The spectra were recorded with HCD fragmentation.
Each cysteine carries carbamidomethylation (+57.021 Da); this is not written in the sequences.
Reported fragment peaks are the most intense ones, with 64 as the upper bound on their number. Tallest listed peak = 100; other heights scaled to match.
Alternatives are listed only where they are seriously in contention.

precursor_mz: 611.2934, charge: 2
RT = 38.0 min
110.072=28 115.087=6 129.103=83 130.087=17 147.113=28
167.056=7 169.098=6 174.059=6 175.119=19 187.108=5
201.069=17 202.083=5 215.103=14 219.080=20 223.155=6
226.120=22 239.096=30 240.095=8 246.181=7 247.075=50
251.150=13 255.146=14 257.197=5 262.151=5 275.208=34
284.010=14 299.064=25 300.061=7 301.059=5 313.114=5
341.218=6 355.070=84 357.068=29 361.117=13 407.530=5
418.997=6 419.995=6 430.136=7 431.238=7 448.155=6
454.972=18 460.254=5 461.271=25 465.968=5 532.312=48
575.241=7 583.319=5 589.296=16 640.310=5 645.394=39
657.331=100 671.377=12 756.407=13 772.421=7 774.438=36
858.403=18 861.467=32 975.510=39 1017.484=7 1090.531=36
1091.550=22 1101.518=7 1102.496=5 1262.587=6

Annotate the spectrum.
129.103 y1-H2O; 130.087 y1-NH3; 147.113 y1; 219.080 a2; 247.075 b2; 257.197 y2-H2O; 275.208 y2; 361.117 b3; 430.136 b4-H2O; 431.238 y8++; 448.155 b4; 461.271 y4; 532.312 y5; 645.394 y6; 774.438 y7; 861.467 y8; 975.510 y9; 1090.531 y10

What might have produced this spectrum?
MDNSEIAGEKK (confidence 99%)

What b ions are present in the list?
b2, b3 and b4.